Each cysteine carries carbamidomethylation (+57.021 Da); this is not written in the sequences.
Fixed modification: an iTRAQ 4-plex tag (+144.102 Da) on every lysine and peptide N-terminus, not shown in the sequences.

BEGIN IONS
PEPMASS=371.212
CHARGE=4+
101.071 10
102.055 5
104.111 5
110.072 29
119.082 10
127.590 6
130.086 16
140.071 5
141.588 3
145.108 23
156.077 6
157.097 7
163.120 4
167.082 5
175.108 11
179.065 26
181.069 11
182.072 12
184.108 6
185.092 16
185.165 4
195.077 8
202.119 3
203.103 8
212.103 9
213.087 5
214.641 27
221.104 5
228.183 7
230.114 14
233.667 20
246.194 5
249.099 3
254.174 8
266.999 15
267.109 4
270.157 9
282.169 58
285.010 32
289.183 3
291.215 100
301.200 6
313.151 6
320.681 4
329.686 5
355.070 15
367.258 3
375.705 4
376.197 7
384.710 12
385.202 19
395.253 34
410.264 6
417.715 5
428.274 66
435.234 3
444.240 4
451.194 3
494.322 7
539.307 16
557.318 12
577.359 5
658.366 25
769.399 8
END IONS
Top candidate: HLVTTQTEHK [0.99]
PTMs: only the fixed ones | Chemical formula: C59[13C]6H108N18[15N]2O19 | Theoretical neutral mass: 1480.8242 Da | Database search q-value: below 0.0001 | Source protein: Cysteine desulfurase (Nfs1, Q9Z1J3) | Position in protein: 150-159 | Precursor neutral mass: 1480.819 Da | Stretches of unproven order: T5-Q6
Peaks accounted for:
y1	291.215
y2	428.274
y2 2+	214.641
y3	557.318
y4	658.366
y4 2+	329.686
y6 2+	444.240
b1	282.169
b1 2+	141.588
b2	395.253
b3	494.322
y2-H2O	410.264
y3-H2O	539.307
y3-H2O 2+	270.157
y4-H2O 2+	320.681
y5-NH3	769.399
y5-H2O 2+	384.710
y5-NH3 2+	385.202
y6-H2O 2+	435.234
b4-H2O	577.359
b4-H2O 2+	289.183
a1	254.174
a2	367.258
internal TT-CO	175.108
internal TT-H2O	185.092
internal TQ-CO	202.119
internal TT	203.103
internal TQ-H2O	212.103
internal TQ	230.114
internal EH-H2O	249.099
internal EH	267.109
imm(Q)	101.071
imm(E)	102.055
imm(H)	110.072
whole tag	145.108

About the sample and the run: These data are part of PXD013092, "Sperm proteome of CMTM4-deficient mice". Organism: Mus musculus. Conditions of this sample: material: sperm; itraq mix: Cmtm4 knockout and wild type. The proteins were cleaved with trypsin. Mass spectrometer: Q Exactive.